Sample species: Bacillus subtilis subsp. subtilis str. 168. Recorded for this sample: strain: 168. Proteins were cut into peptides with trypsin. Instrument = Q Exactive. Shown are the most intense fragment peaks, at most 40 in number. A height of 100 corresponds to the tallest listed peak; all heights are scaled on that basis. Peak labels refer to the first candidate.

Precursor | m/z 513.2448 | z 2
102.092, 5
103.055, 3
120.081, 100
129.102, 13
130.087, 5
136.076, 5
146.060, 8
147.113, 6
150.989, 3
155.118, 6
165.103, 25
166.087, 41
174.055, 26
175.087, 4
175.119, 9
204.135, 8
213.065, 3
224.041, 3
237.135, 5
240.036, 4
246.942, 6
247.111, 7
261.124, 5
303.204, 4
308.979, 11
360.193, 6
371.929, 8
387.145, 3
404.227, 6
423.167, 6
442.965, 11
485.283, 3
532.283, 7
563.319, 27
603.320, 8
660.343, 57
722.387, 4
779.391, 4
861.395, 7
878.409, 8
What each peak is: imm(F) 120.081 | y(1)+ 175.119 | y(3)+ 404.227 | b(3)+ 423.167 | y(4)+ 532.283 | y(5)+ 603.320 | y(6)+ 660.343 | y(7)+ 878.409
ID: FW[+31.9898]GAQTQR
Estimated probability: 0.90
Modified residues: dioxidation on W2
Theoretical neutral mass: 1024.4726 Da
Share of listed intensity explained: 42%
Cleavages seen: 6 of 7
Source protein: Fumarate hydratase class II (fumC, P07343)
Protein positions: 20-27
Taxon: Bacillus subtilis
Observed mass: 1024.475 Da
Order not shown by the fragments: T6-Q7